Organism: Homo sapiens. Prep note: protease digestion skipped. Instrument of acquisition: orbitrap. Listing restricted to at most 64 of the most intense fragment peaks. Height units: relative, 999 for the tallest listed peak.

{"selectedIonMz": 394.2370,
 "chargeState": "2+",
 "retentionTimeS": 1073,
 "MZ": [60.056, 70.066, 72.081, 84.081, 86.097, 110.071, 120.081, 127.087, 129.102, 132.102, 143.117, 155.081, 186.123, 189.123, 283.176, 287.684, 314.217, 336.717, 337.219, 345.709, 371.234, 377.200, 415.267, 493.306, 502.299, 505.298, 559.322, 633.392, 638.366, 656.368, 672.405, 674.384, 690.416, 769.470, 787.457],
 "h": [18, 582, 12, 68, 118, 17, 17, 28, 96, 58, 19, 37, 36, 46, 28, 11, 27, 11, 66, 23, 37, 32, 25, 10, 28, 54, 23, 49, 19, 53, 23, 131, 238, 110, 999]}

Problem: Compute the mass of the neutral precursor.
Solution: Result 786.459 Da; calc: (m/z − 1.00728) × 2.

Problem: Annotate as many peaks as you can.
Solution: 70.066 is Imm-P; 84.081 is Imm-K-NH3; 86.097 is Imm-L/I; 127.087 is a2; 132.102 is y1; 155.081 is b2; 186.123 is internal GK; 189.123 is y2; 283.176 is b3; 314.217 is internal GKK; 345.709 is y7²⁺; 377.200 is y4; 415.267 is internal GKKT; 505.298 is y5; 633.392 is y6; 638.366 is b7-H2O; 656.368 is b7; 672.405 is y7-H2O; 690.416 is y7

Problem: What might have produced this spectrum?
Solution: PGKKTSGL (prob. 85%); alternatively PGKKGTSL (prob. 10%)
More than one sequence is compatible with the scan.

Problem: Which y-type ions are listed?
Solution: y1, y2, y4, y5, y6 and y7.